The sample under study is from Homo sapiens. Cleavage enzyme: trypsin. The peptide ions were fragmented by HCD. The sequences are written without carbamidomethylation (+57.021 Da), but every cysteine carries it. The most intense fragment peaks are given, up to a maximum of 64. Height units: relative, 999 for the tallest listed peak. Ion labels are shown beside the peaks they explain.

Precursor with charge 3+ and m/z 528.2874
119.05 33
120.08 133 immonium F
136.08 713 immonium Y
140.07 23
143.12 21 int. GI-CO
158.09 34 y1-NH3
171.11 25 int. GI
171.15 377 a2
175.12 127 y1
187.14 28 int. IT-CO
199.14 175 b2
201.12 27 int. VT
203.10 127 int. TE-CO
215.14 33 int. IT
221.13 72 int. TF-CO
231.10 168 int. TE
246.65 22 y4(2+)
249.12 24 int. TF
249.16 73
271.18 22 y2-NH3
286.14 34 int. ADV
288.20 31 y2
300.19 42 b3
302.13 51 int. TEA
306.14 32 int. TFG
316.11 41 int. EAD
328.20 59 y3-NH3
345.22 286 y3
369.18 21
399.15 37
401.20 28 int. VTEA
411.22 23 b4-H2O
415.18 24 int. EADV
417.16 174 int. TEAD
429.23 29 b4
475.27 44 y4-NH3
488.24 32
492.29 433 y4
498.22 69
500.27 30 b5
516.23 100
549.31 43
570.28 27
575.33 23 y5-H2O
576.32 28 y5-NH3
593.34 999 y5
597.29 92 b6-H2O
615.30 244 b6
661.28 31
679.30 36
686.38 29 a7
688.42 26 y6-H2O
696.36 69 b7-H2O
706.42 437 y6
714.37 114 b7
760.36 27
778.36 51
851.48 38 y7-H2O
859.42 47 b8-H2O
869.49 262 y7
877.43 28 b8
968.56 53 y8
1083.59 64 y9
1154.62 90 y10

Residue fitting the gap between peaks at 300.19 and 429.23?
Difference 129.04, in line with glutamate (E) (residue mass 129.04).

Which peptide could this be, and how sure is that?
VVTEADVYITFGIR
Match confidence: confident, 99%
Other contenders: -